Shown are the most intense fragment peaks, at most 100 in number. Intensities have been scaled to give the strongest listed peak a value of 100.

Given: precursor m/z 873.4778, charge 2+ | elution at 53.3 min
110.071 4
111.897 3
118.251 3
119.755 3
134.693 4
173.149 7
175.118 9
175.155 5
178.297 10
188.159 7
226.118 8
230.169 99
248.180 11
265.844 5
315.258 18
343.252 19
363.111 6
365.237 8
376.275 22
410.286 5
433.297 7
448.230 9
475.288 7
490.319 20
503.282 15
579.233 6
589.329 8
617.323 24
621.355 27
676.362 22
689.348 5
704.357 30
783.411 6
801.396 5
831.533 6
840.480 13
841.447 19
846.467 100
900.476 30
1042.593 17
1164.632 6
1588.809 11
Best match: [TMT6plex]-LC[Carbamidomethyl]NSPVPQMGGK[TMT6plex]
Match confidence: 0.99
PTMs: a TMT 6/10/11-plex tag on the N-terminus, carbamidomethylation on C2 and a TMT 6/10/11-plex tag on K12
Chemical formula: C69[13C]8H130N18[15N]2O21S2
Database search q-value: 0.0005
Observed mass: 1744.941 Da
Ions assigned: 376.275 y1; 433.297 y2; 490.319 y3; 621.355 y4; 846.467 y6; 1042.593 y8; 343.252 b1; 503.282 b2; 617.323 b3; 704.357 b4; 900.476 b6; 315.258 a1; 475.288 a2; 589.329 a3; 676.362 a4; 226.118 PQ internal; 230.169 intact tag

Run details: Species listed for the study: Homo sapiens and Mus musculus. The sample: method: TMT isobaric labelling, high pH reversed-phase fractionation, nanoLC-MS/MS DDA; fraction: fraction 3. Digestion protease: trypsin. Fragmentation was carried out by HCD.